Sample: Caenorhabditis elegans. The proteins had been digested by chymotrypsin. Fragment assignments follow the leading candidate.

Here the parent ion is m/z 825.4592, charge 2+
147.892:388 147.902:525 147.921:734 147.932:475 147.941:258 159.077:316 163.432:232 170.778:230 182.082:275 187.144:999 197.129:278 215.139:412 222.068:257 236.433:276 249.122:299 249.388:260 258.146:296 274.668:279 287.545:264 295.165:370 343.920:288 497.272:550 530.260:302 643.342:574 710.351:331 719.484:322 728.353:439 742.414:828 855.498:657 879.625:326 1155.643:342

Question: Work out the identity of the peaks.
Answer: {"y1 +Y": 182.08, "y2 +L": 295.17, "b2 +SA": 159.08, "b5 +QDK": 530.26, "b6 +I": 643.34, "b7 +V": 742.41, "b8 +L": 855.50, "b12": 1155.64, "GVT internal": 258.15}

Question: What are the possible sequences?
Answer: SAQDKIVLVGSGVTLY, confident

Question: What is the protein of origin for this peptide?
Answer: transketolase (tkt-1, O17759), residues 496 to 511.

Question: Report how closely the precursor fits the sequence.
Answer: Calculation gives m/z 825.4591, hence an error of +0.2 ppm.

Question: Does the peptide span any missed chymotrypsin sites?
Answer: Yes: after L8 and L15 (2 in all).

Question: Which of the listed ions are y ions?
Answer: y1 and y2.